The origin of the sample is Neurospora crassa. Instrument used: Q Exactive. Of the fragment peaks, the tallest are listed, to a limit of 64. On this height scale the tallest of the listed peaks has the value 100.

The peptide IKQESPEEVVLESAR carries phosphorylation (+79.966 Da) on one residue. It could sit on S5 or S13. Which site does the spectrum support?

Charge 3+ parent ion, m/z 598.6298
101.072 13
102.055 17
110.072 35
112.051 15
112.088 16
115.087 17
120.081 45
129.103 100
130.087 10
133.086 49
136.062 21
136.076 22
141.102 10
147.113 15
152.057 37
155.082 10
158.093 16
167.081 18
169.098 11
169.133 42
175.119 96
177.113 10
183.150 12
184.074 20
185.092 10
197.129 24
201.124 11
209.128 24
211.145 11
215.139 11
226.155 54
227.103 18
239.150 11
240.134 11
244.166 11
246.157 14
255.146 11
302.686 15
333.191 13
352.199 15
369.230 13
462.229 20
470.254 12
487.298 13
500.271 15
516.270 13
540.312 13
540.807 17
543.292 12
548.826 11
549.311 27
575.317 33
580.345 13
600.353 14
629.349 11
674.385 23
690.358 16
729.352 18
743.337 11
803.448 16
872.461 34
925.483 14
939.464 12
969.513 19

So it is S5: IKQES(ph)PEEVVLESAR. The fragment evidence, y_9^2 at 516.270, y_5 at 575.317 and y_6 at 674.385, agrees with S5 but not with S13.

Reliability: 0.99
Annotation: [(101.072, "immonium Q"), (102.055, "immonium E"), (112.088, "immonium R-17"), (158.093, "y_1-17"), (175.119, "y_1"), (177.113, "b_3-17^2"), (246.157, "y_2"), (333.191, "y_3"), (462.229, "y_4"), (516.270, "y_9^2"), (575.317, "y_5"), (674.385, "y_6")]